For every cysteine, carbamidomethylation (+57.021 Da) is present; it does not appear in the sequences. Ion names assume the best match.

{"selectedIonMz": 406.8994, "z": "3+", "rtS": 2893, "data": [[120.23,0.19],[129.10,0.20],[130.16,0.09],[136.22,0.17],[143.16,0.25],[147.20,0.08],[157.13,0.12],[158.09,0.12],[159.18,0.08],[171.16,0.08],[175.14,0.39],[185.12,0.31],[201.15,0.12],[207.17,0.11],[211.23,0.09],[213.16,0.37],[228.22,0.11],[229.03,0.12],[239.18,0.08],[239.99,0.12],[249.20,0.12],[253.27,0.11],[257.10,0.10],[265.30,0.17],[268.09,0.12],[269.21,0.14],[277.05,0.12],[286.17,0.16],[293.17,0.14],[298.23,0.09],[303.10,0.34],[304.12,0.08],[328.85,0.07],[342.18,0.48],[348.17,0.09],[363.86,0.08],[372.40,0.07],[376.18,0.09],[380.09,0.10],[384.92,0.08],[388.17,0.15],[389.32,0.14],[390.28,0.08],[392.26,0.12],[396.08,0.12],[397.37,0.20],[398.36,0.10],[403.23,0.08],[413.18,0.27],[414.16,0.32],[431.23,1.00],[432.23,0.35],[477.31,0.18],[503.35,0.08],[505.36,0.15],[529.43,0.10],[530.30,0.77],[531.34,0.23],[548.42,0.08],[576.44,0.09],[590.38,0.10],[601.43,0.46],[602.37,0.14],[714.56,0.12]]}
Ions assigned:
175.14 y1 +R
303.10 y2 +Q
431.23 y3 +Q
530.30 y4 +V
601.43 y5 +A
213.16 b2 +IV
342.18 b3 +E
505.36 b4 +Y
157.13 y1-H2O
286.17 y2-NH3
413.18 y3-H2O
414.16 y3-NH3
185.12 a2
477.31 a4
136.22 imm Y
432.23 y3 13C
531.34 y4 13C
602.37 y5 13C
Proposed sequence: IVEYLAVQQR
Confidence: very high, 99%
Also possible: none
Mods: none
Calculated monoisotopic mass: 1217.6768 Da
Mass error: -0.4 ppm
Bonds covered: 8 of 9
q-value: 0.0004
Precursor neutral mass: 1217.676 Da
Stretches of unproven order: I1-V2

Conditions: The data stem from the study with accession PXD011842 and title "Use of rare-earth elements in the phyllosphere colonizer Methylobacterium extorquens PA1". The sample was obtained from Methylorubrum extorquens PA1. The sample: strain: PA1; material: bacterial cells. Peptides were produced with trypsin as the protease. Mass spectrometer: Orbitrap Fusion. Fragmentation method: HCD. Low-resolution MS/MS; allow 0.5 m/z on fragment masses.